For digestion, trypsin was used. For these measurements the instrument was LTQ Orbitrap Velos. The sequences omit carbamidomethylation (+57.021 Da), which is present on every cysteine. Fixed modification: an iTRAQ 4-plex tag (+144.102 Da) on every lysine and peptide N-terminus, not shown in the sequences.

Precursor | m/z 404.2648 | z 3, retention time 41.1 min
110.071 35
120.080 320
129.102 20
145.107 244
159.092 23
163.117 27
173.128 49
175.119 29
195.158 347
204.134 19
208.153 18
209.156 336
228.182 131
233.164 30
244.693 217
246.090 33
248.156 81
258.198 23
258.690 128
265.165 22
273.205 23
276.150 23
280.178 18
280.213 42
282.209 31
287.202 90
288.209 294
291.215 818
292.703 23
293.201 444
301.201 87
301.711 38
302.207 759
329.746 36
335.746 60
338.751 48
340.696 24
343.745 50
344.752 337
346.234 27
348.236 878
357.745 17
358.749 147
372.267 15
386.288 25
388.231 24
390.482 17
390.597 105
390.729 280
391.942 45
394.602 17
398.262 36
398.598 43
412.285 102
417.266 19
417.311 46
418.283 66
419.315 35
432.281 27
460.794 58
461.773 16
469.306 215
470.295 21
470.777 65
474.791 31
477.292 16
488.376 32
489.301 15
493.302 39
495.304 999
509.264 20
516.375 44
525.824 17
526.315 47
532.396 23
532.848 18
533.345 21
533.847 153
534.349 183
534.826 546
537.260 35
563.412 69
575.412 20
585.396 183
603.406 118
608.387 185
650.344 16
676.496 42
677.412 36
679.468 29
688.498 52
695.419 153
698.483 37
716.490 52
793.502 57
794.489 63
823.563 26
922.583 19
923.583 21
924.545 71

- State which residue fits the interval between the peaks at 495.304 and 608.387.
  The residue matching the gap of 113.083 is leucine or isoleucine (L/I), residue mass 113.084.

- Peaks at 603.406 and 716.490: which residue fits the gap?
  A residue mass of 113.084, that of leucine or isoleucine (L/I), matches the observed gap of 113.084.

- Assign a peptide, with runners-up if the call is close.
  - KVSLFGK, probability 99%

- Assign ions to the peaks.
  291.215 = y1 | 348.236 = y2 | 495.304 = y3 | 248.156 = y3++ | 608.387 = y4 | 695.419 = y5 | 794.489 = y6 | 209.156 = b1++ | 516.375 = b2 | 258.690 = b2++ | 603.406 = b3 | 302.207 = b3++ | 716.490 = b4 | 358.749 = b4++ | 432.281 = b5++ | 460.794 = b6++ | 273.205 = y1-H2O | 477.292 = y3-H2O | 677.412 = y5-H2O | 585.396 = b3-H2O | 293.201 = b3-H2O++ | 698.483 = b4-H2O | 488.376 = a2 | 575.412 = a3 | 688.498 = a4 | 398.262 = precursor-H2O+++ | 120.080 = immonium F | 145.107 = intact tag | 398.598 = precursor-H2O+++ 13C

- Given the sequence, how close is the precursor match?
  The calculated m/z comes out at 404.2676, for an error of -7.0 ppm.

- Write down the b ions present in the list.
  b1, b2, b3, b4, b5 and b6.

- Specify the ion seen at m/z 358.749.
  Identity of m/z 358.749: b4++ - the first 4 residues (KVSL), charge 2+.